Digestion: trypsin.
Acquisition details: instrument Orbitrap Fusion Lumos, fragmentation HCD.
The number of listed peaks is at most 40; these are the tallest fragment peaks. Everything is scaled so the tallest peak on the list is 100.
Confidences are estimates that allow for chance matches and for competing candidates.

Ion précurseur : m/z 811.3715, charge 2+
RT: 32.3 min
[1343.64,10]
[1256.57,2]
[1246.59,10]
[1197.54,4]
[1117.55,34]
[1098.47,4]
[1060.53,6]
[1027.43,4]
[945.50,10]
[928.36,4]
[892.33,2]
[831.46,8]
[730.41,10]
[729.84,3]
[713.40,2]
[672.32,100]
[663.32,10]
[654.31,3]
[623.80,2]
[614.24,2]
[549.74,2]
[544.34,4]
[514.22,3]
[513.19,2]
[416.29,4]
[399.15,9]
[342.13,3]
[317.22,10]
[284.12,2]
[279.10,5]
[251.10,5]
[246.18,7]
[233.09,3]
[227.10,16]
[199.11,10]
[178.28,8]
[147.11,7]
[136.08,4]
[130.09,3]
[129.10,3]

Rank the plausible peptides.
YDPEGDNTGEQVAVK (0.99)

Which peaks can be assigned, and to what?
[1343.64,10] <y13>
[1256.57,2] <none>
[1246.59,10] <y12>
[1197.54,4] <none>
[1117.55,34] <y11>
[1098.47,4] <none>
[1060.53,6] <y10>
[1027.43,4] <none>
[945.50,10] <y9>
[928.36,4] <none>
[892.33,2] <b8>
[831.46,8] <y8>
[730.41,10] <y7>
[729.84,3] <y14^2>
[713.40,2] <none>
[672.32,100] <y13^2>
[663.32,10] <y13-H2O^2>
[654.31,3] <none>
[623.80,2] <y12^2>
[614.24,2] <PEGDNT internal>
[549.74,2] <none>
[544.34,4] <y5>
[514.22,3] <none>
[513.19,2] <PEGDN internal>
[416.29,4] <y4>
[399.15,9] <DPEG internal>
[342.13,3] <DPE internal>
[317.22,10] <y3>
[284.12,2] <PEG internal>
[279.10,5] <b2>
[251.10,5] <a2>
[246.18,7] <y2>
[233.09,3] <none>
[227.10,16] <PE internal>
[199.11,10] <PE-CO internal>
[178.28,8] <none>
[147.11,7] <y1>
[136.08,4] <Y immonium>
[130.09,3] <y1-NH3>
[129.10,3] <y1-H2O>